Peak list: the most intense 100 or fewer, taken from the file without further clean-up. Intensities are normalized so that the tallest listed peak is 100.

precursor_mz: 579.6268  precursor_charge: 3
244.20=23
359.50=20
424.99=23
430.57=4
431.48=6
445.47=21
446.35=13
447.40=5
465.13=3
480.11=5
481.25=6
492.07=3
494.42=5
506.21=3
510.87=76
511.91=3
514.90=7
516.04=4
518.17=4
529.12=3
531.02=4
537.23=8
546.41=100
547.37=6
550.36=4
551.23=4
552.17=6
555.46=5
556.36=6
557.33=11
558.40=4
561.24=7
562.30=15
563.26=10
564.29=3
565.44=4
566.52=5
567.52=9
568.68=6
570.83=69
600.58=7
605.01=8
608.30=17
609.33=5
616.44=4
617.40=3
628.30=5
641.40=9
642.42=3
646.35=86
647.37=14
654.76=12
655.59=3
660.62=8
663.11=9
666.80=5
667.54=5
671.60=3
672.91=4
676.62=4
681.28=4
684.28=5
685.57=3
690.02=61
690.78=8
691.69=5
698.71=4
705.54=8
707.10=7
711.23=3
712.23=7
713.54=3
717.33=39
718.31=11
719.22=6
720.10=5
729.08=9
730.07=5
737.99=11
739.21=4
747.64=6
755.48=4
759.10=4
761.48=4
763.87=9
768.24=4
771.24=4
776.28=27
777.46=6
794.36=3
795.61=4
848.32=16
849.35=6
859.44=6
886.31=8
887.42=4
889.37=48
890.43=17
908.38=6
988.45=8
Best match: YM(ox)ILAPAIMAAESDPK
Certainty: 0.99
PTMs: oxidation on M2; Elemental formula: C77H125N17O24S2; Monoisotopic mass: 1735.8525 Da; Bonds covered: 7 of 15; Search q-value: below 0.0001; Protein match: Myosin heavy chain, muscle (BEMITA_LOCUS1370, A0A9P0A0Z4); Location: 726-741; Observed mass: 1735.859 Da; Residues whose order the peaks leave open: Y1-A5, P6-A7, A11-S13, P15-K16
What each peak is: 244.20 (y2) | 359.50 (y7(2+) or y3) | 424.99 (y8(2+)) | 445.47 (b8(2+)) | 510.87 (b9(2+)) | 546.41 (b10(2+)) | 557.33 (y5-H2O) | 558.40 (y5-H2O+i) | 608.30 (b5) | 609.33 (b5+i) | 646.35 (y6 or b12(2+)) | 690.02 (b13(2+)) | 717.33 (y7) | 718.31 (y7+i) | 776.28 (b7) | 777.46 (b7+i) | 848.32 (y8) | 849.35 (y8+i) | 889.37 (b8) | 890.43 (b8+i)

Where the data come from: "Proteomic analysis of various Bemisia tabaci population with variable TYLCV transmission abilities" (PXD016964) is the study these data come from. Sampled organism(s): Bemisia tabaci. Whole-body proteomes of nine laboratory-reared whitefly populations from two cryptic species (MEAM1 and MED) differing in their ability to transmit Tomato yellow leaf curl virus were compared. The aim was to find insect and bacterial symbiont proteins associated with efficient virus transmission, with three biological and three technical replicates per population. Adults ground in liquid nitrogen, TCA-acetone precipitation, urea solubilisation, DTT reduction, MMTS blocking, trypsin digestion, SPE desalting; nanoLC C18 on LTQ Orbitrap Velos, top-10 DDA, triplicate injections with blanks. Recorded for this sample: material: whole adult insects; medium: cotton seedlings. The protease used was trypsin. Instrument used: LTQ Orbitrap Velos. Fragment masses are of low resolution, good to about 0.5 m/z.